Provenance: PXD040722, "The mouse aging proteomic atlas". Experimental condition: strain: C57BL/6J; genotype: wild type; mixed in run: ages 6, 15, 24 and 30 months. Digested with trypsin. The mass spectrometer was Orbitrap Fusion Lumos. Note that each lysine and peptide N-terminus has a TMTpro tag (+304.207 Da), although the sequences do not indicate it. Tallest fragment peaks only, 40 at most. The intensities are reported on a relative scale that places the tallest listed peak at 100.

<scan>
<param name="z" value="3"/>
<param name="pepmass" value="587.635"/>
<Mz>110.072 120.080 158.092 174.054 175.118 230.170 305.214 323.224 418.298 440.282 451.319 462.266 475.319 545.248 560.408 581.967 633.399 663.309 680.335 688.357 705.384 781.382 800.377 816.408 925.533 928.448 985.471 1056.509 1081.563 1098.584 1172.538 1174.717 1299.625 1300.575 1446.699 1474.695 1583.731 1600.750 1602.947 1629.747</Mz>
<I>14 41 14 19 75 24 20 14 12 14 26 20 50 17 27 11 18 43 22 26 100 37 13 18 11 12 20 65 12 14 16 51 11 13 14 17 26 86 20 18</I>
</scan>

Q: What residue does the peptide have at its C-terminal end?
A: R (arginine).

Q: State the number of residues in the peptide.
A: A total of 12 residues.

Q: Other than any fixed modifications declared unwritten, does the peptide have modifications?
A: Yep: dioxidation on W8.

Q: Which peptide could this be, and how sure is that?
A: REDAGFTW[+31.9898]SSLR
Probability correct: 0.90

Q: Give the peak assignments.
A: 120.08: immonium F; 158.09: y1-NH3; 175.12: y1; 305.21: whole tag; 462.27: y4; 663.31: y5-NH3; 680.34: y5; 688.36: b3-NH3; 705.38: b3; 781.38: y6; 816.41: b5-NH3; 928.45: y7; 985.47: y8; 1056.51: y9; 1081.56: b7; 1299.63: b8; 1300.58: y11